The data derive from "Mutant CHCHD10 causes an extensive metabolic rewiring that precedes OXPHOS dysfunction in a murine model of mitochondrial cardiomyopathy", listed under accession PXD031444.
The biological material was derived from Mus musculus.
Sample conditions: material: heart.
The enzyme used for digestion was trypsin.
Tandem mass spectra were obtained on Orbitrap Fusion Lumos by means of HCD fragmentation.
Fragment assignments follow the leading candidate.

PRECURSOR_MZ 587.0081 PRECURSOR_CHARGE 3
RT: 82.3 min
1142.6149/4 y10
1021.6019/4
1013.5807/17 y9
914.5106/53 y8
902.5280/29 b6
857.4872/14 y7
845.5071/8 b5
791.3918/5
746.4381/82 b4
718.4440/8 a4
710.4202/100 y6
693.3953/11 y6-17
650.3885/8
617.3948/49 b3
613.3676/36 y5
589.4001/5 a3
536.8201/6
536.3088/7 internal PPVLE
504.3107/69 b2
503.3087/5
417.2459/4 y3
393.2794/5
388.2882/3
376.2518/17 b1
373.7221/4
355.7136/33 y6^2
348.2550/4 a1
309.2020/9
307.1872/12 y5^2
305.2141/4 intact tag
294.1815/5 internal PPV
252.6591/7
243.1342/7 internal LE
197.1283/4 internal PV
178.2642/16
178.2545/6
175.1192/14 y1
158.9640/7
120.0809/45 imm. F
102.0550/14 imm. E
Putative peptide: [TMTpro]-AQLEVGFPPVLER
Confidence: high
Other contenders: none in contention
Calculated mass: 1758.0001 Da
Cleavages seen: 10 of 12
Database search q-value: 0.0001
Protein's organism: Mus musculus
Order not fixed by the main ion series: P9-V10, L11-E12